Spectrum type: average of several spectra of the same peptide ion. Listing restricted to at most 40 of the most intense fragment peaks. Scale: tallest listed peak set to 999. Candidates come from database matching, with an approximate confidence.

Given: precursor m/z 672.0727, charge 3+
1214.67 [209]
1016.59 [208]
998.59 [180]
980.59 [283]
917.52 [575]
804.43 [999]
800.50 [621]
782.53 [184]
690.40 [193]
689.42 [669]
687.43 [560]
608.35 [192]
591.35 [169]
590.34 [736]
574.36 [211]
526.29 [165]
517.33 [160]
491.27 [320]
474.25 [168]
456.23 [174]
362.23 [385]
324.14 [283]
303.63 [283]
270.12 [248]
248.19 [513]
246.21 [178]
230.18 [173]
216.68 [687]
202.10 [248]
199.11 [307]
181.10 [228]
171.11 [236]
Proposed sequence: LK[Label:2H(4)]DGVGLLPTVLDVVENPK[Label:2H(4)]
Probability correct: 0.99
Monoisotopic mass: 2013.1962 Da; Explained intensity: 75%; Backbone bonds with an ion: 13 of 18; Stretches of unproven order: L1-K2, D3-V5, P9-T10, P18-K19
Assignments: 171.11 -> internal GL, 181.10 -> internal PT-H2O, 199.11 -> internal PT, 230.18 -> y2-H2O, 246.21 -> b2, 248.19 -> y2, 362.23 -> y3, 474.25 -> y4-NH3, 491.27 -> y4, 517.33 -> b5, 574.36 -> b6, 590.34 -> y5, 591.35 -> y5 isotope, 687.43 -> b7, 689.42 -> y6, 800.50 -> b8, 804.43 -> y7, 917.52 -> y8, 980.59 -> b10-H2O, 998.59 -> b10, 1016.59 -> y9, 1214.67 -> y11

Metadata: Species: Escherichia coli. Fragmentation used: HCD.